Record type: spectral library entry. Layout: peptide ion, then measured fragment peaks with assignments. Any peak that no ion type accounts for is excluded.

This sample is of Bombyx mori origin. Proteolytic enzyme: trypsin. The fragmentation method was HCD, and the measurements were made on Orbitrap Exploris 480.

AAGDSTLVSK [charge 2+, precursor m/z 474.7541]
#1 115.0867 / 694 "a2"
#2 129.1023 / 999 "y1-H2O"
#3 130.0865 / 307 "y1-NH3"
#4 143.0817 / 434 "b2"
#5 147.1129 / 542 "y1"
#6 234.1450 / 187 "y2"
#7 244.0949 / 59 "int(AGD)"
#8 333.2149 / 94 "y3"
#9 634.3818 / 123 "y6"
#10 749.4006 / 113 "y7"
#11 806.4283 / 444 "y8"
#12 877.4777 / 87 "y9"
Estimated probability: 99%

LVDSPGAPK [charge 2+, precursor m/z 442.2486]
#1 101.0710 / 161 "int(GA-CO)"
#2 101.1075 / 44 "K immonium"
#3 129.0661 / 102 "int(GA)"
#4 129.1023 / 460 "y1-H2O"
#5 130.0865 / 173 "y1-NH3"
#6 147.1129 / 363 "y1"
#7 155.0815 / 63 "int(PG)"
#8 185.1650 / 999 "a2"
#9 213.1599 / 185 "b2"
#10 226.1188 / 84 "int(PGA)"
#11 226.1551 / 108 "y2-H2O"
#12 244.1658 / 644 "y2"
#13 313.1506 / 33 "int(SPGA)"
#14 315.2036 / 55 "y3"
#15 328.1880 / 33 "b3"
#16 357.1401 / 53 "int(DSPG)"
#17 469.2773 / 320 "y5"
#18 556.3083 / 179 "y6"
#19 653.3278 / 73 "y7-H2O"
#20 671.3371 / 658 "y7"
#21 770.4053 / 188 "y8"
Estimated probability: 99%

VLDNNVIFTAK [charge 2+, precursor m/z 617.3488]
#1 129.1024 / 519 "y1-H2O"
#2 130.0865 / 262 "y1-NH3"
#3 147.1130 / 545 "y1"
#4 185.1650 / 999 "a2"
#5 201.1232 / 98 "y2-NH3"
#6 213.1602 / 259 "b2"
#7 218.1507 / 172 "y2"
#8 319.1982 / 266 "y3"
#9 466.2664 / 391 "y4"
#10 556.2783 / 106 "b5"
#11 579.3519 / 313 "y5"
#12 678.4151 / 94 "y6"
#13 792.4700 / 89 "y7"
#14 906.5109 / 124 "y8"
#15 1004.5062 / 87 "y9-NH3"
#16 1021.5328 / 425 "y9"
Estimated probability: 99%